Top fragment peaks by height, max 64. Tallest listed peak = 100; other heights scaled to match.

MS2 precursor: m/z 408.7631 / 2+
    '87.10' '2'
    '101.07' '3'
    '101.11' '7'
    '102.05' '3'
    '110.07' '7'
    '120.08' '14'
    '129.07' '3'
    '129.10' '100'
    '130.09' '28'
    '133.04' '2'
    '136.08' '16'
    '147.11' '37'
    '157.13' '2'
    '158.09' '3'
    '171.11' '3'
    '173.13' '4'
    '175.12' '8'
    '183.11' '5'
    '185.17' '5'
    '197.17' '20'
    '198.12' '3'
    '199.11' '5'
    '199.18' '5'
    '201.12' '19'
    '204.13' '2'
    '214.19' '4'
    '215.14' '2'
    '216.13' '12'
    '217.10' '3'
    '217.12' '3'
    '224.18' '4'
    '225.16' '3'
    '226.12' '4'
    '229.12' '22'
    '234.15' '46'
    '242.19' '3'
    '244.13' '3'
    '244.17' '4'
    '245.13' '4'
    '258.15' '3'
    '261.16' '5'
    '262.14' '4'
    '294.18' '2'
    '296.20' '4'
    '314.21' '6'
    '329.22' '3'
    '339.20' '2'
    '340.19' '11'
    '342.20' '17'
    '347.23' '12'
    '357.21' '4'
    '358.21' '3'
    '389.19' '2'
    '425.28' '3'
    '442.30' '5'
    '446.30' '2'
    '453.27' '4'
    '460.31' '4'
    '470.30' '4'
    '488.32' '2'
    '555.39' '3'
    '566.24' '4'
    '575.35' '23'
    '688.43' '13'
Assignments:
* 147.11 = y1
* 234.15 = y2
* 347.23 = y3
* 460.31 = y4
* 242.19 = b2
* 357.21 = b3
* 470.30 = b4
* 129.10 = y1-18
* 130.09 = y1-17
* 216.13 = y2-18
* 217.12 = y2-17
* 442.30 = y4-18
* 224.18 = b2-18
* 225.16 = b2-17
* 339.20 = b3-18
* 340.19 = b3-17
* 453.27 = b4-17
* 101.11 = a1
* 214.19 = a2
* 329.22 = a3
* 173.13 = internal IS-28
* 183.11 = internal IS-18
* 201.12 = internal IS
* 229.12 = internal ID
* 296.20 = internal LIS-18
* 314.21 = internal LIS
* 342.20 = internal IDL
Plausible peptides:
#1 KIDLISK - 90%
#2 KLDILSK - 5%
The I/L forms fit the peaks equally well.
Elemental formula: C37H69N9O11
Mass error: -0.0 ppm
Intensity explained: 65%
Bond coverage: 5 of 6
Protein match: MFS transporter (HMPREF0397_1482, D5RE47)
Measured neutral mass: 815.512 Da

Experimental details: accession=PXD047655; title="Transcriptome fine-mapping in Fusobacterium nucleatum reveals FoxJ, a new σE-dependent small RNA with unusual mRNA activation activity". Biological source: Fusobacterium nucleatum subsp. nucleatum ATCC 23726. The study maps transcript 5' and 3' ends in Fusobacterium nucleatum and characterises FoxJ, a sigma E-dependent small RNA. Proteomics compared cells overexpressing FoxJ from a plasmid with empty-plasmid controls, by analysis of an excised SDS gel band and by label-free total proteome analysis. Sample details: strain: ATCC 23726; material: cells; genome: NZ_CP028109.1. Digestion protease: trypsin. Which instrument and fragmentation? Orbitrap Fusion and HCD.